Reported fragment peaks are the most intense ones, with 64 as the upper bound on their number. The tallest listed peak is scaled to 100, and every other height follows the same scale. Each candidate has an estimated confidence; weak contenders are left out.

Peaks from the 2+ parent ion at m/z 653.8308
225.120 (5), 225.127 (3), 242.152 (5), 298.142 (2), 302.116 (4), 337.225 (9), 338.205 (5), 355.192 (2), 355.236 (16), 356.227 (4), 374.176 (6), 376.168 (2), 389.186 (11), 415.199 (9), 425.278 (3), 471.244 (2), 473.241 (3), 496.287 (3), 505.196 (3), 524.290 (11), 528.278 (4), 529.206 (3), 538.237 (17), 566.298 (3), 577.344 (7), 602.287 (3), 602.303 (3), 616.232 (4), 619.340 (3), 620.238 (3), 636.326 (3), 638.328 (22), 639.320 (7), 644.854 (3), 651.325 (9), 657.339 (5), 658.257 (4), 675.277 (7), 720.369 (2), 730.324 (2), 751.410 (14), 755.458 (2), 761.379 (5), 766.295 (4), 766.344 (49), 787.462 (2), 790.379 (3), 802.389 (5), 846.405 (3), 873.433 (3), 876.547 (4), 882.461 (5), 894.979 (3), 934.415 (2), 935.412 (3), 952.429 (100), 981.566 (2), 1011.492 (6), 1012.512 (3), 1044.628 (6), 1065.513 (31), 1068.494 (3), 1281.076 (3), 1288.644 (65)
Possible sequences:
  QLIWDLMEMK 99%
Modifications: none; Formula: C59H95N13O16S2; Mass error: +0.7 ppm; Backbone bonds with an ion: 5 of 9; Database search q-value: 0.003; Observed mass: 1305.647 Da
Marked peaks: 538.237 -> y_4, 651.325 -> y_5 +L, 766.344 -> y_6 +D, 952.429 -> y_7 +W, 1065.513 -> y_8 +I, 242.152 -> b_2 +QL, 355.236 -> b_3 +I, 389.186 -> y_3-H2O, 934.415 -> y_7-H2O, 935.412 -> y_7-NH3, 225.120 -> b_2-NH3, 337.225 -> b_3-H2O, 338.205 -> b_3-NH3, 524.290 -> b_4-NH3, 638.328 -> b_5-H2O, 639.320 -> b_5-NH3, 751.410 -> b_6-H2O, 882.461 -> b_7-H2O, 1011.492 -> b_8-H2O, 302.116 -> WD internal, 374.176 -> LME internal, 415.199 -> IWD internal

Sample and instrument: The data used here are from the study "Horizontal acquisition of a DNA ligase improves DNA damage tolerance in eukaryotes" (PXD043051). This one is from Adineta vaga. The sample: material: whole animal soluble protein extract. enzyme=trypsin. The instrument used was timsTOF Pro.